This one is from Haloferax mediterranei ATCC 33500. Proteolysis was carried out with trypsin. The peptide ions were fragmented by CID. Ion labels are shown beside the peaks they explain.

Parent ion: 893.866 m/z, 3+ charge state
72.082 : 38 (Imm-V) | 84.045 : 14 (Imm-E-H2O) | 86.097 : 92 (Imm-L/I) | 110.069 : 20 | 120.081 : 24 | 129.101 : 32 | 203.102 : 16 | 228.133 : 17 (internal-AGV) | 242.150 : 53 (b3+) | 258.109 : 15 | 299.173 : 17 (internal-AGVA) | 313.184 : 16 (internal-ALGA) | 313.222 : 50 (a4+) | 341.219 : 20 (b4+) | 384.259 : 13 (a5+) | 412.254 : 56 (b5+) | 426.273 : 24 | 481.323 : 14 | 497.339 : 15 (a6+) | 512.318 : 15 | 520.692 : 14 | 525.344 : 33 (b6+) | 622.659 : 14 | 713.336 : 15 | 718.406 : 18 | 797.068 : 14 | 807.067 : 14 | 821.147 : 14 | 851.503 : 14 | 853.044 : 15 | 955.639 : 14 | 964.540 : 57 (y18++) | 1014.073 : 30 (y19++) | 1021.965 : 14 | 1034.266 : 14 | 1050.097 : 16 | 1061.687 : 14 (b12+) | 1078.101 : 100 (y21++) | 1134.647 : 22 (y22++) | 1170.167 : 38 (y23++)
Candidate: LAGVALGAVPLVAATAVETEKPYVIAR
Chance of being right: 90%
Protein: Orotate phosphoribosyltransferase (pyrE, I3R1E7)
Location: 62-88
Taxon: Haloferax mediterranei
Precursor neutral mass: 2678.576 Da